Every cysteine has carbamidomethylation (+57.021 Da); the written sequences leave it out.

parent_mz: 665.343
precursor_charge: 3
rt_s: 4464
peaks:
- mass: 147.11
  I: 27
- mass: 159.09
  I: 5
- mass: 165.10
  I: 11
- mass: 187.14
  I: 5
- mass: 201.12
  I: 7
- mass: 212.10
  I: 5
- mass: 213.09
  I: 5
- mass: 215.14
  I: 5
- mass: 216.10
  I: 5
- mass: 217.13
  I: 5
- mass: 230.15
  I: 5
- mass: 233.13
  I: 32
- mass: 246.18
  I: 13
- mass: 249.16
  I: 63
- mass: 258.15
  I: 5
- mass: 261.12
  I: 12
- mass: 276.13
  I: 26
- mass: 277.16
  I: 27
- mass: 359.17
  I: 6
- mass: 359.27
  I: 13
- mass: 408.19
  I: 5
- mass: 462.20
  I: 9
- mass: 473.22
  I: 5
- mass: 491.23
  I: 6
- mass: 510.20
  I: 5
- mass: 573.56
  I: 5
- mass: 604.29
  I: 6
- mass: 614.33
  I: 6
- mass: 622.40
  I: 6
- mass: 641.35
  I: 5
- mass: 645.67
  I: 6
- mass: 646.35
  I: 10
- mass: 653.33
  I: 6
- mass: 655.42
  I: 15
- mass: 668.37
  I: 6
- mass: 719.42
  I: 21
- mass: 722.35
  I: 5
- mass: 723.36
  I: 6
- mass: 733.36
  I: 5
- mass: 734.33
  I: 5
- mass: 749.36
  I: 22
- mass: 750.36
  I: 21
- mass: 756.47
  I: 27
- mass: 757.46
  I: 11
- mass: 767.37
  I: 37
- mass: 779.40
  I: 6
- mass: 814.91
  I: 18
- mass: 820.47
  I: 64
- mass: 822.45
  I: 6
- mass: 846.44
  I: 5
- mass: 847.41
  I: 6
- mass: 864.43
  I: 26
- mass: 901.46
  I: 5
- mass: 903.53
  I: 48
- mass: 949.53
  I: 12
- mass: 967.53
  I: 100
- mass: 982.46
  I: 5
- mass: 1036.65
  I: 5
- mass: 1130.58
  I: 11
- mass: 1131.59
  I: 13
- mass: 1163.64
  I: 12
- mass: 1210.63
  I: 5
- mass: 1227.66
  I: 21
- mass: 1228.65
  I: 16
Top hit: LYFQTNPYFTNM[Oxidation]VIVK
Confidence: 99%
Modified residues: oxidation on M12
Molecular formula: C95H140N20O25S
Matched intensity: 72%
Protein: Testis-specific Y-encoded-like protein 2 (TSPYL2, Q9H2G4)
Taxon: Homo sapiens
Neutral mass: 1993.007 Da
What each peak is: y1 147.11 | int. NP 212.10 | int. TN 216.10 | int. PY-CO 233.13 | y2 246.18 | a2 249.16 | int. PY 261.12 | int. FQ 276.13 | b2 277.16 | y3 359.27 | int. PYF 408.19 | int. TNM[Oxidation]V 462.20 | int. FQTN 491.23 | int. FTNM[Oxidation] 510.20 | y10 2+ 614.33 | b5 653.33 | y6 719.42 | b6-H2O 749.36 | b6-NH3 750.36 | b6 767.37 | y7 820.47 | b7-NH3 847.41 | b7 864.43 | y8-CH4SO 903.53 | y8-H2O 949.53 | y8 967.53 | y9 1130.58 | y9 13C 1131.59 | y10-NH3 1210.63 | y10 1227.66

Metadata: The biological source of the sample is Homo sapiens. The proteins were cleaved with trypsin. Fragmentation technique: HCD.